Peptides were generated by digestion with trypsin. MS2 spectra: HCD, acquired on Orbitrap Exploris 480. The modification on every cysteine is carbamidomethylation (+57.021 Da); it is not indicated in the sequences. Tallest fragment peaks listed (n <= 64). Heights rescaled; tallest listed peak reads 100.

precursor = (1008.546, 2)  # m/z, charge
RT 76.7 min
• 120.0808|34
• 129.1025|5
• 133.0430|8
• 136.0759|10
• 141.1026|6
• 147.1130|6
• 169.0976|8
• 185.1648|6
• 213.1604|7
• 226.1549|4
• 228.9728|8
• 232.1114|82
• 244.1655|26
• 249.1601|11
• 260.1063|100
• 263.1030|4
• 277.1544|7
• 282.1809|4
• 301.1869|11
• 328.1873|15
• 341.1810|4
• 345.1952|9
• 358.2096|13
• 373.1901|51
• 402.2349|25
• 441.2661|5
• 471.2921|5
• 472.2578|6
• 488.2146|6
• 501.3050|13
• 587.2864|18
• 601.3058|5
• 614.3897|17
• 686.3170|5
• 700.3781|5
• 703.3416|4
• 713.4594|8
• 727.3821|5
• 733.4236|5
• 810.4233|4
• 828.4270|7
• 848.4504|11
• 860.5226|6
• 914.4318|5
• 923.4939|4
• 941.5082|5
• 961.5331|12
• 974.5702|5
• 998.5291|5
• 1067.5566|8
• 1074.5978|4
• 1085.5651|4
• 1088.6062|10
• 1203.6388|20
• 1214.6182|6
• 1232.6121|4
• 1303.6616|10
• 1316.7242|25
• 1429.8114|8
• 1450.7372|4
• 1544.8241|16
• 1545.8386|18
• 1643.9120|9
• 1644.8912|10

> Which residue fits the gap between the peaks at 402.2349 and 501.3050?
A gap of 99.0701 fits valine (V), residue mass 99.0684.

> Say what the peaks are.
m/z 147.1130: y1+ +K
m/z 244.1655: y2+ +P
m/z 301.1869: y3+ +G
m/z 402.2349: y4+ +T
m/z 501.3050: y5+ +V
m/z 614.3897: y6+ +L
m/z 713.4594: y7+ +V
m/z 860.5226: y8+ +F
m/z 974.5702: y9+ +N
m/z 1088.6062: y10+ +N
m/z 1203.6388: y11+ +D
m/z 1316.7242: y12+ +I
m/z 1429.8114: y13+ +I
m/z 1544.8241: y14+ +D
m/z 1643.9120: y15+ +V
m/z 260.1063: b2+ +CV
m/z 373.1901: b3+ +I
m/z 472.2578: b4+ +V
m/z 587.2864: b5+ +D
m/z 700.3781: b6+ +I
m/z 129.1025: y1-H2O+
m/z 226.1549: y2-H2O+
m/z 133.0430: a1+
m/z 232.1114: a2+
m/z 345.1952: a3+
m/z 185.1648: int VI-CO
m/z 213.1604: int VI
m/z 328.1873: int IVD
m/z 120.0808: imm F
m/z 1545.8386: y14+ isotope

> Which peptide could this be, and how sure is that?
CVIVDIIDNNFVLVTGPK (confidence 99%)
Looks chimeric with: IYLAEHTIGSFAFDESGNLLDYVLNPK [z=3] - b2+ 277.1544, y3+ 358.2096, y4+ 471.2921, b6+ 727.3821, y6+ 733.4236, b7+ 828.4270, y7+ 848.4504, b8+ 941.5082, y8+ 961.5331, b9+ 998.5291, b10+ 1085.5651, b12+ 1303.6616, b13+ 1450.7372